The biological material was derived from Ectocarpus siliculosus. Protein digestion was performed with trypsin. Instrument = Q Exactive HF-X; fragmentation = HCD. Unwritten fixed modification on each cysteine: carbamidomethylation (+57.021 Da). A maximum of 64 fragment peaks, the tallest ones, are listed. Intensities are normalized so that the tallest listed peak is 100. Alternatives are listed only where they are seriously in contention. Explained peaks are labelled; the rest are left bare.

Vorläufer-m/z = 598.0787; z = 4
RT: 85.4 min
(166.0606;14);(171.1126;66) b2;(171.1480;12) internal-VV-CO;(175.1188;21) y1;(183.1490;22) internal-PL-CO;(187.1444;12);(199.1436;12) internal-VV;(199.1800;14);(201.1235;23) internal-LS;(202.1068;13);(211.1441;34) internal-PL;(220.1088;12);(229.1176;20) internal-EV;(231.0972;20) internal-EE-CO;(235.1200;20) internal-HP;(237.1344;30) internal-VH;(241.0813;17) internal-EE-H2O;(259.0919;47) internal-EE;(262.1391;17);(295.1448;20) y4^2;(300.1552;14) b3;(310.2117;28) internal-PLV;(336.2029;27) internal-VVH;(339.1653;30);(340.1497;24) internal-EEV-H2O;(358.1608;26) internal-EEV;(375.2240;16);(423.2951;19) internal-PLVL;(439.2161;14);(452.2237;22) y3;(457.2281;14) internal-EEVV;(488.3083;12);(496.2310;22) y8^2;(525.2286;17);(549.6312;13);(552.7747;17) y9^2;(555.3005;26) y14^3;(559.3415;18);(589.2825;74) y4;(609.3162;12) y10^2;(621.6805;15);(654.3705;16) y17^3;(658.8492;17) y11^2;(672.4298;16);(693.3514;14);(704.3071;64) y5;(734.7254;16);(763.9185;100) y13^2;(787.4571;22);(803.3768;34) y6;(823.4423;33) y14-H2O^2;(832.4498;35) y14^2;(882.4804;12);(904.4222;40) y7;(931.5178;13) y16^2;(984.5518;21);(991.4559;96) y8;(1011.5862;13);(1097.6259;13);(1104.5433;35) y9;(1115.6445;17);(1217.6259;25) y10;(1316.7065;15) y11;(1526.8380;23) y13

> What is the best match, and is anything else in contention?
GIEEVVVHPLVLLSTVDHYNR - almost certain

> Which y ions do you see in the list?
y1, y3, y4, y5, y6, y7, y8, y9, y10, y11, y13, y14, y16 and y17.